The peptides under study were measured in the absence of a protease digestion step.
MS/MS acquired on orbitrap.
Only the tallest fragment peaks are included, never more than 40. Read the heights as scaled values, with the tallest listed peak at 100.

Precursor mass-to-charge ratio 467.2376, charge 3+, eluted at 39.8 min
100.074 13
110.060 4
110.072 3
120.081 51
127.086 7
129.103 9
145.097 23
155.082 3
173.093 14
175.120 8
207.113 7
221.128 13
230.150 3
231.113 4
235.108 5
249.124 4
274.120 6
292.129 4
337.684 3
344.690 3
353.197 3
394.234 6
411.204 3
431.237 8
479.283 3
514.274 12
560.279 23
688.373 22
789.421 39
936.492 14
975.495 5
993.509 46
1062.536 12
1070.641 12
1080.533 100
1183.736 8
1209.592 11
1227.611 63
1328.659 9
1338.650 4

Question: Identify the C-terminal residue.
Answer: Arginine, R.

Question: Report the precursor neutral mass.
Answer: 1398.691 Da, i.e. (m/z − 1.00728) × 3.

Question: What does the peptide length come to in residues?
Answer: 12 amino acid residues.

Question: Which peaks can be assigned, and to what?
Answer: y1 +R = 175.120, y3 +QQ = 431.237, y4 +E = 560.279, y5 +K = 688.373, y5 2+ = 344.690, y6 +T = 789.421, y7 +F = 936.492, y8 +G = 993.509, y9 +S = 1080.533, y10 +F = 1227.611, y11 +T = 1328.659, b2 +AT = 173.093, y8-H2O = 975.495, y9-H2O = 1062.536, y10-H2O = 1209.592, b2-H2O = 155.082, a2 = 145.097, int. FS-CO = 207.113, int. TF-CO = 221.128, int. TK = 230.150, int. TF-H2O = 231.113, int. FS = 235.108, int. TF = 249.124, int. FSG-H2O = 274.120, int. FSG = 292.129, imm F = 120.081

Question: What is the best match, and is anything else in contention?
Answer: ATFSGFTKEQQR
Estimated probability: 99%

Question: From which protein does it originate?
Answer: Protein C-ets-1 (ETS1, P14921), residues 51 to 62.

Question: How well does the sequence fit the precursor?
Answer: Calculation gives m/z 467.2370, hence an error of +1.3 ppm.

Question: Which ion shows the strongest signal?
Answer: m/z 1080.533 is labelled y9, which refers to the last 9 residues (SGFTKEQQR), charge 1+.

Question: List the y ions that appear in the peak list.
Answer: y1, y3, y4, y5, y6, y7, y8, y9, y10 and y11.